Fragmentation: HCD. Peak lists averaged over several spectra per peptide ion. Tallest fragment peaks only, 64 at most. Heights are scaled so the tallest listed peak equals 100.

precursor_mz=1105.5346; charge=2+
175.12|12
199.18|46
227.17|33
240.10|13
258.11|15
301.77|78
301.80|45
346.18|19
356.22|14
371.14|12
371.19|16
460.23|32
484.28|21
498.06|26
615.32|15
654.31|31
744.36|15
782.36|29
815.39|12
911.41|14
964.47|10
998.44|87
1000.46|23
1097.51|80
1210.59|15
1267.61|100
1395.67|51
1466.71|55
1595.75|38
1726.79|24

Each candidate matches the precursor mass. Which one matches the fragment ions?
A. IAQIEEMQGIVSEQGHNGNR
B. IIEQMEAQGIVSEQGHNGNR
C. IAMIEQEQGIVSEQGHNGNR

B, i.e. IIEQMEAQGIVSEQGHNGNR. Match counts for b and y ions: 13 for A, 20 for B and 13 for C.

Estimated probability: 0.99
Ion assignments:
* 175.12 = y1
* 199.18 = a2
* 227.17 = b2
* 240.10 = int EQ-18
* 258.11 = int EQ
* 346.18 = y3
* 356.22 = b3
* 371.19 = int IEQ
* 460.23 = y4
* 484.28 = b4
* 615.32 = b5
* 654.31 = y6
* 744.36 = b6
* 782.36 = y7
* 815.39 = b7
* 911.41 = y8
* 998.44 = y9
* 1097.51 = y10
* 1210.59 = y11
* 1267.61 = y12
* 1395.67 = y13
* 1466.71 = y14
* 1595.75 = y15
* 1726.79 = y16